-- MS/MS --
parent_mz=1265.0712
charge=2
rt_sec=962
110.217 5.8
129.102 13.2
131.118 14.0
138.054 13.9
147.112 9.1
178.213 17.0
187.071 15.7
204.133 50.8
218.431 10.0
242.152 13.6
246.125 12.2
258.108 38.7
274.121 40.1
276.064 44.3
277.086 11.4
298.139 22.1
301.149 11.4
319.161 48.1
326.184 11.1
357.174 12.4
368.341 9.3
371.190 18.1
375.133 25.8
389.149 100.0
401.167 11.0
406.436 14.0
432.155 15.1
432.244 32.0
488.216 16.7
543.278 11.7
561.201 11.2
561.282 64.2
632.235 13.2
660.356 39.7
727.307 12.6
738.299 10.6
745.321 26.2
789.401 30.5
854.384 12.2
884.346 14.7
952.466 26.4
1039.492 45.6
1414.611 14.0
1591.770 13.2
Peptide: LC[+57.0215]DVGEAIQEVM[+15.9949]ESYEVEIDGK [99%]
Calculated monoisotopic mass: 2528.1298 Da | Mass error: -0.8 ppm | Explained intensity: 78%
Marked peaks:
m/z 129.102: y1-H2O
m/z 147.112: y1
m/z 187.071: int GE
m/z 204.133: y2
m/z 246.125: a2
m/z 258.108: int QE
m/z 274.121: b2
m/z 276.064: int C[+57.0215]D
m/z 277.086: int M[+15.9949]E
m/z 301.149: y3-H2O
m/z 319.161: y3
m/z 357.174: int QEV
m/z 371.190: int IQE
m/z 375.133: int C[+57.0215]DV
m/z 389.149: b3
m/z 401.167: int DVGE
m/z 432.155: int C[+57.0215]DVG
m/z 432.244: y4
m/z 488.216: b4
m/z 543.278: y5-H2O
m/z 561.282: y5
m/z 660.356: y6
m/z 727.307: b7-H2O
m/z 745.321: b7
m/z 789.401: y7
m/z 952.466: y8
m/z 1039.492: y9

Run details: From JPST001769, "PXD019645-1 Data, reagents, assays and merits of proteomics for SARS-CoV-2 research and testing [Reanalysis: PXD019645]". The digest was prepared with trypsin. Instrument = Orbitrap Fusion Lumos.